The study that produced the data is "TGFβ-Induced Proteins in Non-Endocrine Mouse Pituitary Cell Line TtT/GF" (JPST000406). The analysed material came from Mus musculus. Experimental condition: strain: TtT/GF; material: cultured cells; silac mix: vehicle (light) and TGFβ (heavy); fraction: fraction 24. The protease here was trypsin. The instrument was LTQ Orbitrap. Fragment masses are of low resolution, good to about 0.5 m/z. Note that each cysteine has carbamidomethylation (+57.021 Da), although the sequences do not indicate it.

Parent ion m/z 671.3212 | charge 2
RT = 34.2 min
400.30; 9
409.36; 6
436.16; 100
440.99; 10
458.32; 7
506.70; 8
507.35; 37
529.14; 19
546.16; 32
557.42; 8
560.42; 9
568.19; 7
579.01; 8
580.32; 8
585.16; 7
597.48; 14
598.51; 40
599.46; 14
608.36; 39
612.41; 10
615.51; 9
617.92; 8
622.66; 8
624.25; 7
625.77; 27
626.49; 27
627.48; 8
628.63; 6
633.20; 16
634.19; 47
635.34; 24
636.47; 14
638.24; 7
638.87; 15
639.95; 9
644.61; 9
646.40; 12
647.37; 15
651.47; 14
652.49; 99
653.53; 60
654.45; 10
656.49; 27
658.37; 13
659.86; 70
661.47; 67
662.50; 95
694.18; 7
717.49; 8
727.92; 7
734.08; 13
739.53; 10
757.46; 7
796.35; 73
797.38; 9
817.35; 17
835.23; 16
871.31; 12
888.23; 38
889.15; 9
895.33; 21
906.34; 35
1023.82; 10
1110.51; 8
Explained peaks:
436.16,y4
662.50,parent-H2O^2
796.35,y8
608.36,y6
507.35,y5
906.34,b9
546.16,b5
895.33,y9
529.14,b5-NH3
817.35,b8-H2O
835.23,b8
797.38,y8 iso1
1110.51,y11
585.16,b6-H2O
Top hit: CASQVGMTAPGTR[+6.0201] (very high, 99%)
Mods: a heavy SILAC label on R13 | Chemical formula: C46[13C]6H90N18O19S2 | Monoisotopic mass: 1340.6272 Da | Matched intensity: 36% | Backbone bonds with an ion: 6 of 12 | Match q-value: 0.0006 | Protein match: Calponin-2 (Cnn2, Q08093) | Position in protein: 215-227 | Species: Mus musculus